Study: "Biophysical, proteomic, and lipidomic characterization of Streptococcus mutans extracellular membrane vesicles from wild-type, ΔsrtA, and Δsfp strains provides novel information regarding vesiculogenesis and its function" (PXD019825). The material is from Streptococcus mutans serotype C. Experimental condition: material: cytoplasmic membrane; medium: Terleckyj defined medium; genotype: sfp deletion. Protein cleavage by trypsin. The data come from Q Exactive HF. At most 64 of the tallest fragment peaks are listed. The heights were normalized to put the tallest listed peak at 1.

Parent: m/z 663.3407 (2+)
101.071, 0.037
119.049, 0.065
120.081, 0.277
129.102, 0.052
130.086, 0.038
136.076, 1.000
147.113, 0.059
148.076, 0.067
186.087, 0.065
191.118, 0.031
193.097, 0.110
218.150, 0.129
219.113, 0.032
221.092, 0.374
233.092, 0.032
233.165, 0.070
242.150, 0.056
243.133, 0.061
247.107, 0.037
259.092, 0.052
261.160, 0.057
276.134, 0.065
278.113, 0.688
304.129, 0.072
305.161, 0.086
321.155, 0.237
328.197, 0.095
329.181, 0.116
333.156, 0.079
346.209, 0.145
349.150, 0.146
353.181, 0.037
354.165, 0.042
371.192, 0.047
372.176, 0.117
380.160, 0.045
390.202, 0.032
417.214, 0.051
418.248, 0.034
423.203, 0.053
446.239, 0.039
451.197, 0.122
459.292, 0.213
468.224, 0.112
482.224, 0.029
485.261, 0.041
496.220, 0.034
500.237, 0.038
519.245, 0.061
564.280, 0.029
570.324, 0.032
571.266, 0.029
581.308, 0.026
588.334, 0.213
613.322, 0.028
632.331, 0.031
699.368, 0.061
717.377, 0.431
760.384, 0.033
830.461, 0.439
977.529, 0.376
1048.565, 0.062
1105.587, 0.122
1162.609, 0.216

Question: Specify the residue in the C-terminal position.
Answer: Lysine (K)

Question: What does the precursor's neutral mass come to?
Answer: With 1.00728 as the proton mass, (m/z − 1.00728) × 2 = 1324.667 Da.

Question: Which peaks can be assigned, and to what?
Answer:
- imm(Q), 101.07
- imm(F), 120.08
- y(1)-18, 129.10
- y(1)-17, 130.09
- imm(Y), 136.08
- y(1), 147.11
- internal GGA, 186.09
- internal AF-28, 191.12
- a(2), 193.10
- y(2), 218.15
- internal AF, 219.11
- b(2), 221.09
- internal FL-28, 233.17
- internal LQ, 242.15
- internal LE, 243.13
- internal EE, 259.09
- internal FL, 261.16
- internal GAF, 276.13
- b(3), 278.11
- a(4), 321.16
- y(3)-18, 328.20
- y(3)-17, 329.18
- internal GGAF, 333.16
- y(3), 346.21
- b(4), 349.15
- internal ELQ-18, 353.18
- internal LEE-18, 354.17
- internal ELQ, 371.19
- internal LEE, 372.18
- internal FLE, 390.20
- y(4), 459.29
- a(5), 468.22
- internal LEEL, 485.26
- b(5), 496.22
- internal EELQ, 500.24
- internal FLEE, 519.25
- y(5)-18, 570.32
- y(5), 588.33
- y(6)-18, 699.37
- y(6), 717.38
- y(7), 830.46
- y(8), 977.53
- y(9), 1048.57
- y(10), 1105.59
- y(11), 1162.61

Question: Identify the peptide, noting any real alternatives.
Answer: YGGAFLEELQAK
Certainty: 0.99

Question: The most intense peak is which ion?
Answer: m/z 136.076: imm(Y), the immonium ion of tyrosine.